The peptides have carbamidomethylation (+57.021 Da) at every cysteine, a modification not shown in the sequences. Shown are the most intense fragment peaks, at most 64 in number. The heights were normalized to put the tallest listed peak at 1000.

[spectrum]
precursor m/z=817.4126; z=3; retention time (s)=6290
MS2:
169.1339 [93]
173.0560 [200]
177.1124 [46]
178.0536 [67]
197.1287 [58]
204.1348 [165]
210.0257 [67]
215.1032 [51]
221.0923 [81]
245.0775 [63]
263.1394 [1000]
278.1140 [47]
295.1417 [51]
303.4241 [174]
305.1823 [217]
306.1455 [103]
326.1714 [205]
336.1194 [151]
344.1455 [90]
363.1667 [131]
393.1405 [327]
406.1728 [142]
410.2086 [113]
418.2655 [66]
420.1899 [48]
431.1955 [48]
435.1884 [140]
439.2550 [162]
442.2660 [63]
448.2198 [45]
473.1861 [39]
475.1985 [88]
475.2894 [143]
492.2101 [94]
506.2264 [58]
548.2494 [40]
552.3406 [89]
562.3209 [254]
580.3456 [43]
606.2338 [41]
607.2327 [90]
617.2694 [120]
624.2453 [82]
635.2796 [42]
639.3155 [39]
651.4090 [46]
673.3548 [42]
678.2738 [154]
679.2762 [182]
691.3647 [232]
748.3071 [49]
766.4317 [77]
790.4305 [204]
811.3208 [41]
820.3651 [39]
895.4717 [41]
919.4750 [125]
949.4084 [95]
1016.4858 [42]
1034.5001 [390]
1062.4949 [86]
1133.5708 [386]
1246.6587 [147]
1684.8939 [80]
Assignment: (+43.01)-VYGGQSMPVELIVDEVESGLTGK [85%]
PTMs: carbamylation on the N-terminus
Elemental formula: C106H172N26O38S
Theoretical neutral mass: 2449.2047 Da
Precursor mass error: +4.6 ppm
Bond coverage: 17 of 22
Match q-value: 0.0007
Protein match: 2-oxoglutarate:ferredoxin oxidoredutase alpha subunit (forA, A0A0S4KPW9)
Residues: 395-417
Organism: Candidatus Nitrospira
Order not shown by the fragments: V1-Y2, P8-L11, G22-K23
Explained peaks:
y2	204.13
internal YGG	278.11
y3	305.18
b2	306.15
internal PVE	326.17
internal VDE	344.15
b3	363.17
internal YGGQ	406.17
y4	418.27
b4	420.19
internal PVEL	439.26
internal DEVE	473.19
y5	475.29
b5	548.25
internal PVELI	552.34
y6	562.32
b6-H2O	617.27
b6	635.28
internal PVELIV	651.41
y7-H2O	673.35
y7	691.36
b7-H2O	748.31
y8	790.43
y9	919.48
y10-H2O	1016.49
y10	1034.50
y11	1133.57
y12	1246.66
y16	1684.89

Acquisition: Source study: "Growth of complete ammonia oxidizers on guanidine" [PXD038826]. The origin of the sample is Candidatus Nitrospira inopinata. The protein sample was treated with trypsin for digestion. Run on Q Exactive HF, fragmented with HCD.